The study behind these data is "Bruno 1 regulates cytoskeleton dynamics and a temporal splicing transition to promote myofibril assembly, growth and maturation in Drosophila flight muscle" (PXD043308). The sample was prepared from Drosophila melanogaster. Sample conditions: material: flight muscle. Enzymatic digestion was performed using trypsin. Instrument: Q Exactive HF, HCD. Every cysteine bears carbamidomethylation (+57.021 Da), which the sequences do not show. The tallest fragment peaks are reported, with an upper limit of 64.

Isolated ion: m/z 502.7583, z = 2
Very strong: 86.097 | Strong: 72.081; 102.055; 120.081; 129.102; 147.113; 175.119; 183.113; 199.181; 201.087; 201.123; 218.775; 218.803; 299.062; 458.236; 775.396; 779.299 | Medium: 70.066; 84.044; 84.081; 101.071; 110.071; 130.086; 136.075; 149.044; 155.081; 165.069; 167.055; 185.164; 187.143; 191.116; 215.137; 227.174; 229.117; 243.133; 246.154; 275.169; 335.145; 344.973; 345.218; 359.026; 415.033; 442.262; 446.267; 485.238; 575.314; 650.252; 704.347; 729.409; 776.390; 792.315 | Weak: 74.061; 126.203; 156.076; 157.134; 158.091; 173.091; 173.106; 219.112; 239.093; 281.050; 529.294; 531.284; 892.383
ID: M(ox)QSLSPPTK
Chance of being right: 0.90
Other possibilities: EVAEETGIR isolated at M+1 (0.05)
PTMs: oxidation on M1; Elemental formula: C42H73N11O15S; Calculated mass: 1003.5008 Da; Precursor mass error: +1.2 ppm; Backbone bonds with an ion: 4 of 8; Protein match: Mitoferrin (mfrn, Q9VAY3); Taxon: Drosophila melanogaster; Residues the ladder does not order: M1-Q2, S3-L4, P6-T8
Fragment ions (best match):
147.113	y1
442.262	y4
529.294	y5
729.409	y7
129.102	y1-H2O
130.086	y1-NH3
70.066	immonium P
74.061	immonium T
84.044	immonium Q-NH3
84.081	immonium K-NH3
86.097	immonium L/I
101.071	immonium Q